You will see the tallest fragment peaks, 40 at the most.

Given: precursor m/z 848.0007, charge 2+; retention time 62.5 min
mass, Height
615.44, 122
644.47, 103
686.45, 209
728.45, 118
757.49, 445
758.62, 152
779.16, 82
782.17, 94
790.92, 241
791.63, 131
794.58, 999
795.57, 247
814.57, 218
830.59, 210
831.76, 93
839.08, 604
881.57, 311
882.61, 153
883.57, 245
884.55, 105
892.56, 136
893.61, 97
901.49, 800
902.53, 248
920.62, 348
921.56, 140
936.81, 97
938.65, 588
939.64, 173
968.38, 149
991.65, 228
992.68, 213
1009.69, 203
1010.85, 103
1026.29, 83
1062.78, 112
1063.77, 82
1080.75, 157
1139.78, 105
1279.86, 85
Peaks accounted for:
y7	794.58
y8 +S	881.57
y9 +G	938.65
y10 +A	1009.69
y11 +A	1080.75
y16++	791.63
b6	615.44
b7 +A	686.45
b8 +A	757.49
b9 +G	814.57
b10 +S	901.49
b14	1279.86
y10-H2O	991.65
b10-H2O	883.57
prec-H2O++	839.08
b8 13C	758.62
y7 13C	795.57
y8 13C	882.61
b10-H2O 13C	884.55
b10 13C	902.53
y9 13C	939.64
y10 13C	1010.85
Possible peptides:
  IVAAFIAAGSPPALLQR (prob. 0.90)
Mods: none
Molecular formula: C79H131N21O20
Theoretical neutral mass: 1693.9879 Da
Precursor error: -0.6 ppm
Share of listed intensity explained: 72%
Bond coverage: 7 of 16
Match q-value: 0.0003

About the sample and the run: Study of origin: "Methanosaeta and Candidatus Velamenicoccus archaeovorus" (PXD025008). The sample: run type: fraction series; organism: Methanosaeta and Candidatus Velamenicoccus archaeovorus (enrichment culture); material: cells; medium: methanogenic medium with limonene as carbon source; fraction: gel slice 10. The proteins had been digested by trypsin. Spectra were recorded on LTQ Orbitrap Velos using CID fragmentation. Fragment masses are of low resolution, good to about 0.5 m/z.